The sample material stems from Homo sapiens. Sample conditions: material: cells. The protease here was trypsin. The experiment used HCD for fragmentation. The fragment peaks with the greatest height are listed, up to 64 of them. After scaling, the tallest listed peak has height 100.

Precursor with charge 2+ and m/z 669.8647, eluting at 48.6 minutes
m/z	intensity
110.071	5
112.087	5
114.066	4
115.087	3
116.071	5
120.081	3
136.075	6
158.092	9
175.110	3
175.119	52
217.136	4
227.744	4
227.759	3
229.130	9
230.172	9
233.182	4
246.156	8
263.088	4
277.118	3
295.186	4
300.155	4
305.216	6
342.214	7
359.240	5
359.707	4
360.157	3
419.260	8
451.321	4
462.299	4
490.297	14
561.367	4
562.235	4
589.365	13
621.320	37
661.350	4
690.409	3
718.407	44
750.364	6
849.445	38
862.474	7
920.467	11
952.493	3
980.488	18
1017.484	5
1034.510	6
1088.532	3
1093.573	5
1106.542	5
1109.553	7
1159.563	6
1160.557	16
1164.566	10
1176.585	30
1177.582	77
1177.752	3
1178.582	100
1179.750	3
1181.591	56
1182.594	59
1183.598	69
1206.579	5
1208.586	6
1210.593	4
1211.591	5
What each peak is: [(112.087, "imm(R-NH3)"), (158.092, "y1-NH3"), (175.119, "y1"), (229.130, "y2-NH3"), (246.156, "y2"), (300.155, "internal-AVE"), (305.216, "tag ion"), (342.214, "y3-NH3"), (359.240, "y3"), (360.157, "internal-VEM"), (419.260, "b1"), (462.299, "a2"), (490.297, "b2"), (561.367, "a3"), (589.365, "b3"), (621.320, "y5"), (661.350, "prec-NH3 2+"), (690.409, "a4"), (718.407, "b4"), (750.364, "y6"), (849.445, "b5"), (920.467, "y8"), (952.493, "a6"), (980.488, "b6"), (1093.573, "b7")]
Candidate peptides:
#1 [TMTpro]-NAVEMMIAR - very strong, 99%
Modified residues: a TMTpro tag on the N-terminus; Mass error: +2.1 ppm; Matched intensity: 36%; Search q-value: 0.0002; Protein match: E3 ubiquitin-protein ligase TRIM37 (TRIM37, O94972); Position in protein: 184-192; Observed mass: 1337.715 Da; Stretches of unproven order: none